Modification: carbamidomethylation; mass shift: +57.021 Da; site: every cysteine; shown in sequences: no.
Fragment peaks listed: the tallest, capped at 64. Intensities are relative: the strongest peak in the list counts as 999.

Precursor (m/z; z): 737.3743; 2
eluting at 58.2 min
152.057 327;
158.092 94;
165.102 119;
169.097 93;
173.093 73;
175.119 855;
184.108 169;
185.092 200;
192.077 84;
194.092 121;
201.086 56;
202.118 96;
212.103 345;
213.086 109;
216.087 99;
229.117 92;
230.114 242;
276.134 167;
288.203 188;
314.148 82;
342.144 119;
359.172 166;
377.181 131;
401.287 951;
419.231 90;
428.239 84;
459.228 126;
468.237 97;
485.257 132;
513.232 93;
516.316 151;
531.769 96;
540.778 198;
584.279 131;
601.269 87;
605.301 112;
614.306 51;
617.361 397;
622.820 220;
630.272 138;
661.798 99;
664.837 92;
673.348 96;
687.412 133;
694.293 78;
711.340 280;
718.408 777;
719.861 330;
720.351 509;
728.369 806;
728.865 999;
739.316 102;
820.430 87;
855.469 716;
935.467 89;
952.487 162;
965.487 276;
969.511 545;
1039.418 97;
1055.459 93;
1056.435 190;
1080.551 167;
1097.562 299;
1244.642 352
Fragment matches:
mz,ion
175.119,y1
288.203,y2
401.287,y3
516.316,y4
617.361,y5
718.408,y6
855.469,y7
428.239,y7^2+
969.511,y8
485.257,y8^2+
1097.562,y9
1244.642,y10
622.820,y10^2+
673.348,y11^2+
230.114,b2
377.181,b3
158.092,y1-17
419.231,y7-18^2+
952.487,y8-17
1080.551,y9-17
540.778,y9-17^2+
614.306,y10-17^2+
664.837,y11-17^2+
212.103,b2-18
213.086,b2-17
359.172,b3-18
601.269,b5-18
739.316,b6-17
1055.459,b9-18
1056.435,b9-17
202.118,a2
728.369,precursor-18^2+
728.865,precursor-17^2+
229.117,internal DL
276.134,internal FQ
Top hit: QTFQNHTTDLIR
ID confidence: almost certain, 99%
Alternative assignments: none
Calculated mass: 1472.7372 Da
Mass error: -2.1 ppm
Explained intensity: 70%
Bond coverage: 11 of 11
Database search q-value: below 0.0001
Precursor neutral mass: 1472.734 Da
Order not fixed by the main ion series: none

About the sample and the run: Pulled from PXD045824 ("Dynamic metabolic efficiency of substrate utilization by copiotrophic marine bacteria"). Species listed for the study: Alteromonas macleodii and Ruegeria pomeroyi DSS-3. Digestion protease: trypsin. For these measurements the instrument was Orbitrap Fusion.